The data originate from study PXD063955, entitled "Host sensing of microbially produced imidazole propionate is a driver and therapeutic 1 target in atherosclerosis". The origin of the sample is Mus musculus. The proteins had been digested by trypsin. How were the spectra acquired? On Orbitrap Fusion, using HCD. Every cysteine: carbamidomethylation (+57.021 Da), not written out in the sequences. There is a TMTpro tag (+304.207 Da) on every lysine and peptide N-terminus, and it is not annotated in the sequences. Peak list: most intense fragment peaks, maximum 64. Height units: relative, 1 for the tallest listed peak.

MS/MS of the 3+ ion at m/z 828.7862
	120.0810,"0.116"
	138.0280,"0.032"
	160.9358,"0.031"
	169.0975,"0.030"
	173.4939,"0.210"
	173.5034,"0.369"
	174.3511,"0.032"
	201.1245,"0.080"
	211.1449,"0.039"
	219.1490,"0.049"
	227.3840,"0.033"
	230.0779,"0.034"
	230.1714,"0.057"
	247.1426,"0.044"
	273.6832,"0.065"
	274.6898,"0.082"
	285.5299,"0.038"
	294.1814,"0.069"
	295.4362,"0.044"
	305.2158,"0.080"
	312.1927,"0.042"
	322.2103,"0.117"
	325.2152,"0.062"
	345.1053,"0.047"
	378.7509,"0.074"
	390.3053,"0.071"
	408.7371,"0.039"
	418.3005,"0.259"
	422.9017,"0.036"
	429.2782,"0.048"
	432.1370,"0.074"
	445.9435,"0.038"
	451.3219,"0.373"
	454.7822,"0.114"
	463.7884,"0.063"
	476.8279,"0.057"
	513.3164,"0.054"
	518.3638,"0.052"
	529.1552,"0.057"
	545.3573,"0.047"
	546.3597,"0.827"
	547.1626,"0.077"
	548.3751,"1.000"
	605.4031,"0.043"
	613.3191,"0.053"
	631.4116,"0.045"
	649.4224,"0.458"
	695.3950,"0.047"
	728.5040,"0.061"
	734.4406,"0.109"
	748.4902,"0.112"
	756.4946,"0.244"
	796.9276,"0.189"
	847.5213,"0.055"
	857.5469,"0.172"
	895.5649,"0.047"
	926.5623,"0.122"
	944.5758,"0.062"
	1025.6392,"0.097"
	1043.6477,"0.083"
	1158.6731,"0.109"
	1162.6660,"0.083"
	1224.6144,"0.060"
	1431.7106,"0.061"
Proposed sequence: LQPLTSVDSDNDFVTPK
Est. probability: 99%
Modified residues: only the fixed ones; Molecular formula: C98[13C]14H180N22[15N]4O36; Share of listed intensity explained: 67%; From protein: Condensin complex subunit 1 (Ncapd2, Q8K2Z4); Precursor neutral mass: 2483.337 Da
Marked peaks: [(451.3219, "y1"), (548.3751, "y2"), (274.6898, "y2^2"), (649.4224, "y3"), (325.2152, "y3^2"), (748.4902, "y4"), (895.5649, "y5"), (418.3005, "b1"), (546.3597, "b2"), (756.4946, "b4"), (857.5469, "b5"), (944.5758, "b6"), (1043.6477, "b7"), (1158.6731, "b8"), (631.4116, "y3-18"), (926.5623, "b6-18"), (1025.6392, "b7-18"), (390.3053, "a1"), (518.3638, "a2"), (728.5040, "a4"), (201.1245, "int. VT"), (211.1449, "int. PL"), (230.0779, "int. DN"), (294.1814, "int. PLT-18"), (312.1927, "int. PLT"), (345.1053, "int. DND"), (432.1370, "int. DSDN"), (613.3191, "int. PLTSVD"), (120.0810, "Imm-F"), (305.2158, "cleaved tag")]